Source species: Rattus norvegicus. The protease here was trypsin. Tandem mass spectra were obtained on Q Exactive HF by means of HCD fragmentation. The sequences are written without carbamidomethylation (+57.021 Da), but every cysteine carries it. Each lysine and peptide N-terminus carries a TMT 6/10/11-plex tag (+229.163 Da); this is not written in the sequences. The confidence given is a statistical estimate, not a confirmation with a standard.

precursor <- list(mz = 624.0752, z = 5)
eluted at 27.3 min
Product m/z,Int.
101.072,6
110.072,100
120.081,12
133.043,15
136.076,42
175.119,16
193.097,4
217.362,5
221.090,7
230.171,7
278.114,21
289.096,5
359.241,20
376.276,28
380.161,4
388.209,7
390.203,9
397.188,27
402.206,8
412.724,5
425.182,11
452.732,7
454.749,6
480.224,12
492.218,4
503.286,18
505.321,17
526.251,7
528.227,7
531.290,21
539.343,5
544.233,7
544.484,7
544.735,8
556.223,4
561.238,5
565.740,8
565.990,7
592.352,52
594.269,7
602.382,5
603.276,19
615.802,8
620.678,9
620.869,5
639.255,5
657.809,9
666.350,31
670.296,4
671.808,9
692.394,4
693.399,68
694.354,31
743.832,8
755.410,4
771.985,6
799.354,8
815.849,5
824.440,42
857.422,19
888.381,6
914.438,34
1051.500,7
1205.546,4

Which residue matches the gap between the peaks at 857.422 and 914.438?
Between the peaks lies a gap of 57.016, matching glycine (G), for which the residue mass is 57.021.

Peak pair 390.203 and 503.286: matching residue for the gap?
The distance between the peaks is 113.083, which fits the residue mass of leucine or isoleucine (L/I), 113.084.

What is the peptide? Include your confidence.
{"CLYHTEGDHCQFCQHGYYGDALR": "99%"}

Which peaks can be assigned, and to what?
101.072 -> immonium Q; 110.072 -> immonium H; 120.081 -> immonium F; 133.043 -> immonium C(cam); 136.076 -> immonium Y; 175.119 -> y1; 193.097 -> int. GY-CO; 221.090 -> int. GY; 230.171 -> tag ion; 289.096 -> int. CQ; 359.241 -> y3; 390.203 -> b1; 402.206 -> b4 2+; 452.732 -> b5 2+; 503.286 -> b2; 526.251 -> y9 2+; 531.290 -> y5; 544.233 -> b11 3+; 594.269 -> b8-H2O 2+; 603.276 -> b8 2+; 666.350 -> b3; 670.296 -> y11 2+; 671.808 -> b9 2+; 694.354 -> y6; 743.832 -> y12 2+; 771.985 -> y19 3+; 799.354 -> y13-NH3 2+; 815.849 -> b11 2+; 857.422 -> y7; 914.438 -> y8; 1051.500 -> y9; 1205.546 -> b8

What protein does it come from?
Laminin subunit beta-1 (Lamb1, A0A8I5ZQ25), residues 1048 to 1070.

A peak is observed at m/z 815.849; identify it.
The identity of the m/z 815.849 peak is b11 2+: the first 11 residues (CLYHTEGDHCQ), charge 2+.

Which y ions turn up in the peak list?
y1, y3, y5, y6, y7, y8, y9, y11, y12 and y19.